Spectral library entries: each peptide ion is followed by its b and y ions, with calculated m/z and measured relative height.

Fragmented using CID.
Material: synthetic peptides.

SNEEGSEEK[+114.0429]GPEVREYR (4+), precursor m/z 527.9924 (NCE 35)
636.629 | 100 y15(3+); 550.601 | 76 y13(3+); 503.259 | 67 y8(2+); 593.615 | 38 y14(3+)
474.749 | 23 y7(2+); 361.701 | 22 y5(2+); 416.555 | 19 y9(3+); 674.643 | 16 y16(3+)
202.082 | 10 b2; 460.167 | 10 b4; 338.182 | 8 y2; 688.849 | 8 y10(2+)
624.328 | 7 y9(2+); 331.125 | 4 b3; 694.284 | 4 b12(2+); 825.398 | 4 y13(2+)
581.236 | 3 b10(2+); 753.371 | 3 y11(2+); 316.835 | 2 y7(3+); 591.263 | 2 b15(3+)
645.617 | 2 b16(3+); 426.222 | 1 y6(2+); 531.594 | 1 y12(3+); 552.726 | 1 b9(2+)
862.306 | 1 b8

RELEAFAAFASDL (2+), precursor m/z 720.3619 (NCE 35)
654.815 | 100 b12(2+); 888.457 | 59 b8; 1035.526 | 44 b9; 553.785 | 33 b10(2+)
552.266 | 28 y5; 518.267 | 27 b9(2+); 597.301 | 26 b11(2+); 1106.563 | 26 b10
817.420 | 25 b7; 694.341 | 24 y7; 623.304 | 23 y6; 599.315 | 21 b5
405.198 | 16 y4; 746.383 | 15 b6; 1193.595 | 13 b11; 912.446 | 12 y9
528.278 | 11 b4; 334.161 | 8 y3; 841.409 | 8 y8; 247.129 | 7 y2
1041.489 | 5 y10; 444.732 | 4 b8(2+); 399.235 | 3 b3; 286.151 | 2 b2
1154.573 | 2 y11; 1308.622 | 2 b12

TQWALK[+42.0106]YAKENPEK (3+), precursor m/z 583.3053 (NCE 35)
759.901 | 100 y12(2+); 230.114 | 8 b2; 666.862 | 6 y11(2+); 416.193 | 2 b3
574.801 | 2 y9(2+); 631.332 | 1 b10(2+)

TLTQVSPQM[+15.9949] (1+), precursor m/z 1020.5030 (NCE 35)
391.165 | 100 y3; 478.197 | 65 y4; 806.371 | 18 y7; 855.457 | 13 b8
577.265 | 10 y5; 630.346 | 9 b6; 705.324 | 6 y6; 543.314 | 3 b5
727.398 | 2 b7

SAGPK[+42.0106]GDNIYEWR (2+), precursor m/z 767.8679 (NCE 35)
688.833 | 100 y11(2+); 660.323 | 43 y10(2+); 1052.480 | 32 y8; 653.304 | 26 y4
361.198 | 12 y2; 1045.495 | 12 b10; 490.241 | 11 y3; 882.432 | 8 b9
1174.537 | 7 b11; 880.431 | 6 y6; 995.458 | 6 y7; 483.256 | 4 b5
724.352 | 4 y12(2+); 655.305 | 3 b7; 611.796 | 2 y9(2+); 1222.585 | 2 y9
1360.617 | 2 b12; 523.251 | 1 b10(2+); 1319.638 | 1 y10; 1376.659 | 1 y11

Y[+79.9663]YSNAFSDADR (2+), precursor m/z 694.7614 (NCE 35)
710.310 | 100 y6; 563.242 | 96 y5; 982.422 | 81 y9; 679.212 | 77 b5
826.281 | 44 b6; 781.348 | 42 y7; 407.100 | 36 b2; 895.390 | 30 y8
476.210 | 22 y4; 494.132 | 20 b3; 573.247 | 14 y10(2+); 361.183 | 13 y3
391.177 | 10 y7(2+); 1214.404 | 10 b10; 608.175 | 8 b4; 290.146 | 7 y2
913.313 | 6 b7; 1028.340 | 6 b8; 1099.377 | 5 b9; 491.715 | 3 y9(2+)
448.199 | 2 y8(2+); 355.659 | 1 y6(2+); 1145.486 | 1 y10